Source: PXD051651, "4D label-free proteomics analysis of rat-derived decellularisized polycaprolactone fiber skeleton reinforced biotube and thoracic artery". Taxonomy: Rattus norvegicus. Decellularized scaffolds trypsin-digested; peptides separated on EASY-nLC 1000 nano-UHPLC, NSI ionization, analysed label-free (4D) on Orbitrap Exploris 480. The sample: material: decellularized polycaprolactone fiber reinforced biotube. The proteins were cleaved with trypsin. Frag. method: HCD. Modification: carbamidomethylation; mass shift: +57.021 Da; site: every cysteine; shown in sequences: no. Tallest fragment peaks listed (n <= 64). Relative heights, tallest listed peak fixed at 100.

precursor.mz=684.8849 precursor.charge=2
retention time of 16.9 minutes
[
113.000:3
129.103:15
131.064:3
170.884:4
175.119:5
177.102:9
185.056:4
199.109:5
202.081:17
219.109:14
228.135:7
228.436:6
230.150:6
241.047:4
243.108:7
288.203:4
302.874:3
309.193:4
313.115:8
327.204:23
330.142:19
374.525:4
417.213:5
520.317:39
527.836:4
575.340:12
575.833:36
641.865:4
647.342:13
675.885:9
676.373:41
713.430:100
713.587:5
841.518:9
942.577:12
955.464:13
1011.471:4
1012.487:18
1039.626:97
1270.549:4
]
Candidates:
1. SNQPTKPSLQLR 99%
PTMs: none; Calculated monoisotopic mass: 1367.7521 Da; Mass error: +2.3 ppm; Matched intensity: 76%; Bonds covered: 7 of 11; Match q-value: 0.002; Measured neutral mass: 1367.755 Da; Peptide ends: one end was not made by the enzyme
Ion assignments:
- 175.119: y1
- 185.056: b2-NH3
- 199.109: int PT
- 202.081: b2
- 230.150: int TK
- 243.108: int NQ
- 288.203: y2
- 309.193: int PTK-H2O
- 313.115: b3-NH3
- 327.204: int PTK
- 330.142: b3
- 520.317: y9^2
- 575.340: y10-H2O^2
- 575.833: y10-NH3^2
- 675.885: p-H2O^2
- 676.373: p-NH3^2
- 713.430: y6
- 841.518: y7
- 942.577: y8
- 1039.626: y9